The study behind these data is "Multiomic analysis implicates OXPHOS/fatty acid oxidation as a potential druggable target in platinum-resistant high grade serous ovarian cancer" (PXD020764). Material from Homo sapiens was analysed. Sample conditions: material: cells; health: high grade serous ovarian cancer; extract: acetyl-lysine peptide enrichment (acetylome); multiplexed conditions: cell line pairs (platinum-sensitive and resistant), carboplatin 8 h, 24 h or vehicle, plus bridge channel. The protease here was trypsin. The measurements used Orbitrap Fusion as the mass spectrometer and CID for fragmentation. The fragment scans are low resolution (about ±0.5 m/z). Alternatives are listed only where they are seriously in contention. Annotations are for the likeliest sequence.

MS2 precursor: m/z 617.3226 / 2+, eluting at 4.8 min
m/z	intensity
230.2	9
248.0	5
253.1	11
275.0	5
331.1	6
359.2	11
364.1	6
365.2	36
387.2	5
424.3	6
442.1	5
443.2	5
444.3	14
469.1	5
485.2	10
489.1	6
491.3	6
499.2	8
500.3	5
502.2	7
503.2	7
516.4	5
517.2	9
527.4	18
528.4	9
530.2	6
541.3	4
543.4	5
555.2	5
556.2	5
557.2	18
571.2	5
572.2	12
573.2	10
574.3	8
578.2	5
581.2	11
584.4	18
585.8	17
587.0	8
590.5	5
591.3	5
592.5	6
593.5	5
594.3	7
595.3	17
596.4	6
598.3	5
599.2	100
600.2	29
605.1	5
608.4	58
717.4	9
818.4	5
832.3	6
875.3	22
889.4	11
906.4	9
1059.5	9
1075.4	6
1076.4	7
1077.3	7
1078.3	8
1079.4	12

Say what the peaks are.
717.4: y7
818.4: y8
875.3: y9
359.2: b1
517.2: b3
574.3: b4
832.3: b7
889.4: b8
1059.5: b9
556.2: b4-18
557.2: b4-17
499.2: b3-18 or y4-17
608.4: precursor-18(2+)

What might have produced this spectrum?
[TMT6plex]-EGTGGSNGK[Acetyl]R
How sure: confident, 99%

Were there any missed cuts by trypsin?
No site was missed.